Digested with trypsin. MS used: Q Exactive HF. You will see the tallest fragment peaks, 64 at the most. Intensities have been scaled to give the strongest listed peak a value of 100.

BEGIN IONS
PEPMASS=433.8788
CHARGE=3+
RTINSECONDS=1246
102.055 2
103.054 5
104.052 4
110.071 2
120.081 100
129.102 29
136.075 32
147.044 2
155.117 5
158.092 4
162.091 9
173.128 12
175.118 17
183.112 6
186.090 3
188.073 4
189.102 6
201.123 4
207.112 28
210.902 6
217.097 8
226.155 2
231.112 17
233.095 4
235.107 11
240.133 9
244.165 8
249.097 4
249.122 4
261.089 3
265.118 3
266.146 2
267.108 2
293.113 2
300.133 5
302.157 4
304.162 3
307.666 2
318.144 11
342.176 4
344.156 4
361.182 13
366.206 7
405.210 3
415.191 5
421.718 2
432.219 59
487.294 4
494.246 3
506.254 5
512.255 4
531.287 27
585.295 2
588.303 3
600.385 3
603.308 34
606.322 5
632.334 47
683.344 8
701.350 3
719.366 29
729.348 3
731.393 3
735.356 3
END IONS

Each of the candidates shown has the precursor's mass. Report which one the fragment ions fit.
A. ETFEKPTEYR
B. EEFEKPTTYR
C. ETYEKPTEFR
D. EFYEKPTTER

D = EFYEKPTTER. b and y ion matches: 1 for A, 1 for B, 1 for C and 9 for D.

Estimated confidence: 99%
Interpreted peaks:
a1	102.055
Imm-F	120.081
Imm-Y	136.075
y1-NH3	158.092
y1	175.118
a2	249.122
y5(2+)	302.157
y2	304.162
y6(2+)	366.206
y3	405.210
y7-H2O(2+)	421.718
y4	506.254
y8(2+)	512.255
y5-H2O	585.295
y5	603.308
y6	731.393
Probable second peptide in the scan: FSTVAGER (2+, m/z 433.72): b2 235.107, y3 361.182, y4 432.219, y5 531.287, y6 632.334, y7 719.366